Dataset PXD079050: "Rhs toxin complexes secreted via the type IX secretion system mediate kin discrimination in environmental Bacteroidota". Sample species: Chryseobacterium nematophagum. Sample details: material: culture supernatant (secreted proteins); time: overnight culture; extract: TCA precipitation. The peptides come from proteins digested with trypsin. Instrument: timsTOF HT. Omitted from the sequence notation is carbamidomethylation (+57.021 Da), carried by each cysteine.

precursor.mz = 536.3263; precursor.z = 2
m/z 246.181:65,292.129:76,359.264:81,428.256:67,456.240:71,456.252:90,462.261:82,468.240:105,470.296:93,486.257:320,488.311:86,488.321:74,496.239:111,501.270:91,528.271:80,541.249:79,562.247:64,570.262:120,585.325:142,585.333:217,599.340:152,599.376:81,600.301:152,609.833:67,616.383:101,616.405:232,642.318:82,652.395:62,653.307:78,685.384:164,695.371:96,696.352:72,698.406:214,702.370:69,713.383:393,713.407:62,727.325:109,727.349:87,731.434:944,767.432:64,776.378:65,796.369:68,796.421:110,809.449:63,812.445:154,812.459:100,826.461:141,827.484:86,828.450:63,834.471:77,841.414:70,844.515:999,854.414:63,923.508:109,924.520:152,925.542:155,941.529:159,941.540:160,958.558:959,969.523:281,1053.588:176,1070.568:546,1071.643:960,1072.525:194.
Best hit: INIDKEIVK
Certainty: secure, 99%
Alternatives: none in contention
Mods: none
Calculated monoisotopic mass: 1070.6336 Da
Bonds covered: 8 of 8
Measured neutral mass: 1070.638 Da
Stretches of unproven order: none
Assignments: 246.181 y2; 359.264 y3; 488.311 y4; 616.405 y5; 731.434 y6; 844.515 y7; 958.558 y8; 456.240 b4; 713.383 b6; 826.461 b7; 925.542 b8; 470.296 y4-H2O; 599.376 y5-NH3; 713.407 y6-H2O; 827.484 y7-NH3; 941.529 y8-NH3; 695.371 b6-H2O; 696.352 b6-NH3; 809.449 b7-NH3; 685.384 a6; 1071.643 precursor; 486.257 int. IDKE